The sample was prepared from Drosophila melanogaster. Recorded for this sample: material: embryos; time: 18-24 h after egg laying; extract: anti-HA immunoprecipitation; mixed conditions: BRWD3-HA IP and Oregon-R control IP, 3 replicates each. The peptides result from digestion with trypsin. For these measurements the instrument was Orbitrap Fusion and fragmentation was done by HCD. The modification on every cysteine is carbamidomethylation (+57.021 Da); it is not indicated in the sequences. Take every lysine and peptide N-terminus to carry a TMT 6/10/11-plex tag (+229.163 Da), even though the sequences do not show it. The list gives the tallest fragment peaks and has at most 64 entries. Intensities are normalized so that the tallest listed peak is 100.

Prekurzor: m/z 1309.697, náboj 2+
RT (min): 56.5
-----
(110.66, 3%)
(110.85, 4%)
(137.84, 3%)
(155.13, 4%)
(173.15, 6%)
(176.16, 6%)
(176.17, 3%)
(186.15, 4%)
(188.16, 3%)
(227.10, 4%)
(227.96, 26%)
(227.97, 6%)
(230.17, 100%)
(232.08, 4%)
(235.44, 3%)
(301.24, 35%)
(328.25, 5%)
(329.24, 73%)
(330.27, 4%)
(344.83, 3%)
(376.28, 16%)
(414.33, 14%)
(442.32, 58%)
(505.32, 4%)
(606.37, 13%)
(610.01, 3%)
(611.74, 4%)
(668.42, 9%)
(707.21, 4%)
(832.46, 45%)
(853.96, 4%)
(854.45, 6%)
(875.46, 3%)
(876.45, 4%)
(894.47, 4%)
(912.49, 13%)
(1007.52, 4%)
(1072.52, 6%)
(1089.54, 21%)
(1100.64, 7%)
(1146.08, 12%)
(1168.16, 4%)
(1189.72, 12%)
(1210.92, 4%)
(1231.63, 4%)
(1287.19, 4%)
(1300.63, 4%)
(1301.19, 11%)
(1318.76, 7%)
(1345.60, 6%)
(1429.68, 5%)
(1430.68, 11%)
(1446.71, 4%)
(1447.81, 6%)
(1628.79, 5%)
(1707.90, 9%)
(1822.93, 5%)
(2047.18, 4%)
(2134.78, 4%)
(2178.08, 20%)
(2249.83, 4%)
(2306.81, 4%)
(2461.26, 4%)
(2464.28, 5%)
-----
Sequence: VLPEEDCVEEKPETEK, 0.99
Molecular formula: C105[13C]12H191N22[15N]3O39S; Matched intensity: 64%; Bond coverage: 12 of 15; Observed mass: 2617.379 Da
Assignments: int. PE = 227.10, tag ion = 230.17, a1 = 301.24, b1 = 329.24, y1 = 376.28, a2 = 414.33, b2 = 442.32, y2 = 505.32, y3 = 606.37, b4 = 668.42, y5 = 832.46, y10²⁺ = 853.96, y10²⁺+i = 854.45, b6-H2O = 894.47, b6 = 912.49, b7 = 1072.52, y6 = 1189.72, b9 = 1300.63, precursor-NH3²⁺ = 1301.19, y7 = 1318.76, b10 = 1429.68, y8 = 1447.81